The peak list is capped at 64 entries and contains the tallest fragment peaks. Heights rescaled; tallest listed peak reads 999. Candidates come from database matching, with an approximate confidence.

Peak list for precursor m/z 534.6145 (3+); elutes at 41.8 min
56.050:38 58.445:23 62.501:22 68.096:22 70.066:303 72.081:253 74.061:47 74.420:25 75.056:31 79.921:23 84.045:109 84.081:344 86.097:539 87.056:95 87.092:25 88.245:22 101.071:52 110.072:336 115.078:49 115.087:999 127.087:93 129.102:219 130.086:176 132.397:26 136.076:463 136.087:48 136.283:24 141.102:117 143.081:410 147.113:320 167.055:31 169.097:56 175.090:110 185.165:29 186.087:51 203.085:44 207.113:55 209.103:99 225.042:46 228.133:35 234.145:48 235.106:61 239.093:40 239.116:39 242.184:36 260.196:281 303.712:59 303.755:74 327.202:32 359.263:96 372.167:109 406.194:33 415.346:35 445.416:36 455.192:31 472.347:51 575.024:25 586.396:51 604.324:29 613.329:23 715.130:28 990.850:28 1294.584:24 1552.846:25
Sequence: AAYAHTTDGQNLVIK
Posterior probability: 0.99
PTMs: none
Molecular formula: C70H112N20O23
Calculated mass: 1600.8209 Da
Error: +0.5 ppm
Explained intensity: 76%
Cleavages seen: 7 of 14
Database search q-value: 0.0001
Order taken from the database: Y3-A4, H5-Q10
Peak labels: 147.113 -> y1 +K, 74.061 -> y1(2+), 260.196 -> y2 +I, 359.263 -> y3 +V, 472.347 -> y4 +L, 586.396 -> y5 +N, 613.329 -> y11(2+), 143.081 -> b2 +AA, 129.102 -> y1-H2O, 130.086 -> y1-NH3, 242.184 -> y2-H2O, 604.324 -> y11-H2O(2+), 115.087 -> a2, 186.087 -> int(GQ), 207.113 -> int(AY-CO), 209.103 -> int(AH), 228.133 -> int(NL), 235.106 -> int(AY), 327.202 -> int(NLV), 372.167 -> int(YAH), 72.081 -> imm. V, 84.045 -> imm. Q-NH3, 84.081 -> imm. K-NH3, 86.097 -> imm. L/I, 87.056 -> imm. N, 101.071 -> imm. Q, 110.072 -> imm. H, 136.076 -> imm. Y

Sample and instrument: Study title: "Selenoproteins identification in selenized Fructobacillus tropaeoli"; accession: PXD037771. The sample was sourced from Fructobacillus tropaeoli. Experimental condition: strain: CRL 2034; material: cell-free extract; medium: MRSf; time: 24 h growth; extract: size-exclusion chromatography selenium peak fraction, trypsin digest. The proteins underwent trypsin digestion. MS/MS on Q Exactive HF, fragmentation by HCD.